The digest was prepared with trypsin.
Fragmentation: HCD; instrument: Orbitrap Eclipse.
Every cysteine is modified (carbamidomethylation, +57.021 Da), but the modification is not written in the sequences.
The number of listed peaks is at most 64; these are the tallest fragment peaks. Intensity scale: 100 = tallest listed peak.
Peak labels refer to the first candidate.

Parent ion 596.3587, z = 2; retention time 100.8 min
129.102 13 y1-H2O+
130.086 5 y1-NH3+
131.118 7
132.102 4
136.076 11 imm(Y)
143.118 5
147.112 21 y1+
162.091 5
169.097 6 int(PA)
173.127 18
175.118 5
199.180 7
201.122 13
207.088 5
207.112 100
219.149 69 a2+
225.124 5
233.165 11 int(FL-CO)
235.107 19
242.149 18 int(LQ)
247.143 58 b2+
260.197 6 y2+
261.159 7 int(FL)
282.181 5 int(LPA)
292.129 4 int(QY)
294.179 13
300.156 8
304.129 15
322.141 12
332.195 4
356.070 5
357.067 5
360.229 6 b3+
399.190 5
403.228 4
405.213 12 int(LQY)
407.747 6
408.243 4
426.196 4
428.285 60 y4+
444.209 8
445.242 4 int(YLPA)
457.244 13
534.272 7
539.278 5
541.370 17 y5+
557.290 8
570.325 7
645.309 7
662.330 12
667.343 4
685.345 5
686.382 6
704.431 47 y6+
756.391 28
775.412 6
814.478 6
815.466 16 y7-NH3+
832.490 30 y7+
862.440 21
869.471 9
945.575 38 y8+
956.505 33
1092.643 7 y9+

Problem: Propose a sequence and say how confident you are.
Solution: {"VFLQYLPAIK": "99%"}
Apparently also in the isolation window: SFSLGEIYFK (2+), giving b2+ 235.107, y2+ 294.179, b3+ 322.141, y3+ 457.244, y4+ 570.325, y6+ 756.391, y7+ 869.471, y8+ 956.505